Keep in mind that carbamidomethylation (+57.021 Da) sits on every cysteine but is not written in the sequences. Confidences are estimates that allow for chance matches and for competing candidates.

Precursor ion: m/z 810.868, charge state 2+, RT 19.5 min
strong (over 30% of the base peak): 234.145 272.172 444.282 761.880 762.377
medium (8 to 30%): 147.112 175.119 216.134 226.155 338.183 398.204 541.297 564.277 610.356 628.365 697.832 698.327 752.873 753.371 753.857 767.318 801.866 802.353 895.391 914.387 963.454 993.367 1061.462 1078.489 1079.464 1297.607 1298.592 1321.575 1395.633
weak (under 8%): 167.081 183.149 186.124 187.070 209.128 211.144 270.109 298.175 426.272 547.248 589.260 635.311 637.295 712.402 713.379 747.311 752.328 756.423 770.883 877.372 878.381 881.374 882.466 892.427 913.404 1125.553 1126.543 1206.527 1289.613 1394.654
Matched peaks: 175.119 y(1) +R, 338.183 y(2) +Y, 564.277 y(4) +PE, 635.311 y(5) +A, 892.427 y(7) +EQ, 963.454 y(8) +A, 1078.489 y(9) +D, 1206.527 y(10) +Q, 1321.575 y(11) +D, 753.857 y(13)++ +GK, 547.248 y(4)-NH3, 1061.462 y(9)-NH3, 272.172 a(3), 801.866 p-H2O++, 802.353 p-NH3++
What it could be:
1. NGKDQDAEQAPEYR | 99%
Theoretical neutral mass: 1619.7176 Da; Cleavages seen: 10 of 13; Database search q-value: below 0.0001; From protein: Myelin-oligodendrocyte glycoprotein (Mog, Q61885); Residues: 81-94; Species: Mus musculus; Observed mass: 1619.721 Da

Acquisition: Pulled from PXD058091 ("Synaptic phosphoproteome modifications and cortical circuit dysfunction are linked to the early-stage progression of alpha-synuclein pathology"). Species: Mus musculus. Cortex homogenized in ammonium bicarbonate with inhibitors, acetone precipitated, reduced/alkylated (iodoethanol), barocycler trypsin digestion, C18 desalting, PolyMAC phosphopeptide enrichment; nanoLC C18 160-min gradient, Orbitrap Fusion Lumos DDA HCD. Sample details: strain: C57; material: sensorimotor cortex homogenate; treatment: alpha-synuclein preformed fibrils; time: 3 months post-injection; extract: phosphopeptide enrichment (PolyMAC). Digested with trypsin. Peptides were fragmented with HCD and the spectra were recorded on Orbitrap Fusion Lumos.